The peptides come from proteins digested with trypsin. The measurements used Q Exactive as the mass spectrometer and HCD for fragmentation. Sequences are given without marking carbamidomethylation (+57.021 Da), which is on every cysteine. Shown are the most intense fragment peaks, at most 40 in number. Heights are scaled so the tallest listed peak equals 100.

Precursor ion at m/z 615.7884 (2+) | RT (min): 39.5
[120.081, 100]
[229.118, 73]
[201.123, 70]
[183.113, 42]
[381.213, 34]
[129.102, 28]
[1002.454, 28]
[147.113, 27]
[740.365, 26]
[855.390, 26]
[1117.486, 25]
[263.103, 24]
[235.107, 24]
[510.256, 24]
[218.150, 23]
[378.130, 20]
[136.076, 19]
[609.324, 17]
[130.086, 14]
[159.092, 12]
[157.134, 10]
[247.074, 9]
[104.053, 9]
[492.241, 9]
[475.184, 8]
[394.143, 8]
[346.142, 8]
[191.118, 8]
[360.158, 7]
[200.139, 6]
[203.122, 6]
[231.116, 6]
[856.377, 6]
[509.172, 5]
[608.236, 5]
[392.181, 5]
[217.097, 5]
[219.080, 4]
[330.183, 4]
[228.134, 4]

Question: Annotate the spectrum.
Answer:
imm(M) 104.053
imm(F) 120.081
y1-H2O 129.102
y1-NH3 130.086
imm(Y) 136.076
y1 147.113
y2-H2O 200.139
a2 201.123
internal MV-CO 203.122
y2 218.150
internal DM-CO 219.080
b2 229.118
internal MV 231.116
internal YA 235.107
internal DM 247.074
internal DF 263.103
internal DMV 346.142
internal MVE 360.158
internal DFD 378.130
y3 381.213
internal VEY 392.181
internal FDM 394.143
internal DMVE 475.184
y4-H2O 492.241
internal DFDM 509.172
y4 510.256
y5 609.324
y6 740.365
y7 855.390
y8 1002.454
y9 1117.486

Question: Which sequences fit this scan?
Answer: IDFDMVEYAK (99%)

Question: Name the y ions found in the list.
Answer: y1, y2, y3, y4, y5, y6, y7, y8 and y9.

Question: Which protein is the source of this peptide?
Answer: Cytosolic non-specific dipeptidase (LOC106588296, A0A1S3PZH2), residues 280 to 289; it is shared, with other genes numbering 1.